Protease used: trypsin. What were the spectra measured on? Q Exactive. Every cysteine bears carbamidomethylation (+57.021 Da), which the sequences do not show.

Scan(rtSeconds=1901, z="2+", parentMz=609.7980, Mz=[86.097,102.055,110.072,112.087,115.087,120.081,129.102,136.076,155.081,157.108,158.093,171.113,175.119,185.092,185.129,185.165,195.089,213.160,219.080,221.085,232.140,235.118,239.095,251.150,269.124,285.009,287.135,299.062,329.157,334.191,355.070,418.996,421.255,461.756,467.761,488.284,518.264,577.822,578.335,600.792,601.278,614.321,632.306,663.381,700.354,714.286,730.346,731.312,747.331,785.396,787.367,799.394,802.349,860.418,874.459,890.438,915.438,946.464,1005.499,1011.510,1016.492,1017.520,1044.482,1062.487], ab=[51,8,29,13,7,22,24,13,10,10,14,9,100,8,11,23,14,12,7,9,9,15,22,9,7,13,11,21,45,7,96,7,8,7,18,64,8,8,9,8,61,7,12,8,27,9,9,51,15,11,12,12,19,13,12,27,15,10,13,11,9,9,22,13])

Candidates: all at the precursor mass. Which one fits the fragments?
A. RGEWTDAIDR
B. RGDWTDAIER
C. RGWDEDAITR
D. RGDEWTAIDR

Answer: B, RGDWTDAIER. The b and y ions that match come to 3 for A, 9 for B, 3 for C and 5 for D.

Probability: 0.99
Fragment matches:
86.097	immonium L/I
102.055	immonium E
112.087	immonium R-17
157.108	y1-18
158.093	y1-17
175.119	y1
185.129	internal-AI
287.135	y2-17
329.157	b3
488.284	y4
600.792	p-18^2
601.278	p-17^2
714.286	b6-17
731.312	b6
802.349	b7
890.438	y7
915.438	b8
1044.482	b9
1062.487	y9